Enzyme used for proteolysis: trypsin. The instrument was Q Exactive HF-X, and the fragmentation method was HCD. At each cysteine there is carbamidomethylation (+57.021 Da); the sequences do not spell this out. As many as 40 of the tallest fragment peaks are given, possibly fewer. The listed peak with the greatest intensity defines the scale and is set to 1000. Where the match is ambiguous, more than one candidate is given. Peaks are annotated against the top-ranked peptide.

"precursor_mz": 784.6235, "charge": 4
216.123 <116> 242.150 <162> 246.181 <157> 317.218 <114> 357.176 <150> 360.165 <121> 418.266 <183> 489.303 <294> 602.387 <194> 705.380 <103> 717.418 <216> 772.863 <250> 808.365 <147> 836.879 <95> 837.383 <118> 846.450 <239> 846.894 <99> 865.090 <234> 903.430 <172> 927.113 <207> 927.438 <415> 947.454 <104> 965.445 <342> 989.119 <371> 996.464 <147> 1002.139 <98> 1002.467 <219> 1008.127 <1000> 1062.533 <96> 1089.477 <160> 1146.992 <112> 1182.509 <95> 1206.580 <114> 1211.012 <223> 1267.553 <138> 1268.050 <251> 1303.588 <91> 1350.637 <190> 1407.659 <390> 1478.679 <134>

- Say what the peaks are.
  b3 (242.150) | y2 (246.181) | y3 (317.218) | b4 (357.176) | y4 (418.266) | y5 (489.303) | y6 (602.387) | y7 (717.418) | y16^2 (772.863) | y17-H2O^2 (837.383) | y8 (846.450) | y24^3 (865.090) | y25^3 (903.430) | y26^3 (927.113) | b18^2 (965.445) | y28^3 (989.119) | y29^3 (1008.127) | y10 (1062.533) | y12 (1206.580) | b24^2 (1267.553) | b24^2 M+1 (1268.050) | y14 (1350.637) | y15 (1407.659)

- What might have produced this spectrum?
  {"LGADADERPCIFVFHGGSGSSEEDIATAVK": "99%"}